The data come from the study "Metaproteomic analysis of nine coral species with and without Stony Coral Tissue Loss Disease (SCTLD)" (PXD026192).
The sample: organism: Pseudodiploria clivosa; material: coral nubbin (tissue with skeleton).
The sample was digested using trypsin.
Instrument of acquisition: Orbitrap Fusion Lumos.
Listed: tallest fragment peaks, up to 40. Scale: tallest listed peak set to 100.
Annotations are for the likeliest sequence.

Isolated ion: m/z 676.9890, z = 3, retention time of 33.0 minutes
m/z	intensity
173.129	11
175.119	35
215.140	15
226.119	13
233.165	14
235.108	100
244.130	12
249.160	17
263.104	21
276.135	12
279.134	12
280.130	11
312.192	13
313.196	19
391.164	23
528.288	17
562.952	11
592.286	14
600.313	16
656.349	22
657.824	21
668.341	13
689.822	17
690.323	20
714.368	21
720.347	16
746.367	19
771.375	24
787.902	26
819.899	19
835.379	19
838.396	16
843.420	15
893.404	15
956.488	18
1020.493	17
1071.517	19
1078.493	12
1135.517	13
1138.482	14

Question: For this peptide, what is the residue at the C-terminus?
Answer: Residue: arginine (R).

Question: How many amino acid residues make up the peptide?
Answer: The peptide has 17 residues.

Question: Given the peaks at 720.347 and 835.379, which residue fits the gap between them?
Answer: The spacing of 115.032 matches aspartate (D), whose residue mass is 115.027.

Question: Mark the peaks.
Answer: y1 (175.119), y5 (592.286), y6 (720.347), y7 (835.379), y9 (1020.493), y10 (1135.517), y12^2+ (689.822), y13^2+ (746.367), y14^2+ (819.899), b2 (263.104), b3 (391.164), y5-64 (528.288), y6-64 (656.349), y7-64 (771.375), y9-64 (956.488), y10-64 (1071.517), y12-64^2+ (657.824), y13-64^2+ (714.368), y14-64^2+ (787.902), a2 (235.108), int(DK) (244.130), int(FQ) (276.135), y12^2+ isotope (690.323)

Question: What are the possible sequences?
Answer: DFQFIDKDGKDQGM[Oxidation]NVR
Reliability: very high, 99%

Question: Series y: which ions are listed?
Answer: y1, y5, y6, y7, y9, y10, y12, y13 and y14.